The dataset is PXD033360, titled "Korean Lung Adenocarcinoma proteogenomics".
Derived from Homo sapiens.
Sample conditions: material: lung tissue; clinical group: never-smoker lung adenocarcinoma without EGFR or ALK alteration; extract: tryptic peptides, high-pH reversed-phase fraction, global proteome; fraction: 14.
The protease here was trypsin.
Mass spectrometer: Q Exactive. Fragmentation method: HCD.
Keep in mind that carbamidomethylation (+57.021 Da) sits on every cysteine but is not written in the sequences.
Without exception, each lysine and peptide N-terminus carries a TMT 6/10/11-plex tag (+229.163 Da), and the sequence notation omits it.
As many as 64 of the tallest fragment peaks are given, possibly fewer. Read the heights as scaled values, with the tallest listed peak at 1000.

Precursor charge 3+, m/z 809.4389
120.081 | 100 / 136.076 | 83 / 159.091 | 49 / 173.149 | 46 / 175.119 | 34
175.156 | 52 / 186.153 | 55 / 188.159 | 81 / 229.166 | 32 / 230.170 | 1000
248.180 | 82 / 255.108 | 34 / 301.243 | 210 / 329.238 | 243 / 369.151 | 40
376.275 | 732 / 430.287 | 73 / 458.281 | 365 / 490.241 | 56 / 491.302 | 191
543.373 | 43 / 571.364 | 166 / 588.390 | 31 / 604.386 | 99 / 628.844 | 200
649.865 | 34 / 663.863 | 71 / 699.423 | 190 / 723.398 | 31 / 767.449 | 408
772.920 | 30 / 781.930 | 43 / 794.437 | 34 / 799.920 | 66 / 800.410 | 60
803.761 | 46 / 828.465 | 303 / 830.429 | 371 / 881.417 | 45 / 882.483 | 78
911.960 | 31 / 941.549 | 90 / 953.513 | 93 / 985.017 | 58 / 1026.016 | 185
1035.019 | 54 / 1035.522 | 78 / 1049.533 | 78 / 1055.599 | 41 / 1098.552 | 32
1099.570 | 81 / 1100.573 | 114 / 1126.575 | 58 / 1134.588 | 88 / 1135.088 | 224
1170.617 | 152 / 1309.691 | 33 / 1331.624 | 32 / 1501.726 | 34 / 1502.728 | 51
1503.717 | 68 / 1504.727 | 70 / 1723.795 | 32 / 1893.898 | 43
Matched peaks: tag ion (230.170), y1 (376.275), y4 (767.449), b12^2+ (830.429), b2 (458.281), b5 (828.465), b1 (329.238), a1 (301.243), y8^2+ (628.844), y2 (491.302), b4 (699.423), b15^2+ (1026.016), b3 (571.364), b8 (1170.617), y7 (1100.573), imm F (120.081), y3 (604.386), y6 (953.513), b6 (941.549), imm Y (136.076), y15^2+ (1049.533), y5 (882.483), a2 (430.287), b9^2+ (663.863), y11^2+ (799.920), y14^2+ (985.017), DRFA internal (490.241), p-NH3^3+ (803.761), a3 (543.373), b7 (1055.599), b9-NH3 (1309.691), b13^2+ (911.960), b11^2+ (772.920)
Call: VELQELNDRFAN[Deamidated]YIDK (confidence 99%)
Chemical formula: C103[13C]8H174N24[15N]2O34
Mass error: +2.2 ppm
Matched intensity: 78%
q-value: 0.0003
Protein: Vimentin (VIM, P08670)
Observed mass: 2425.295 Da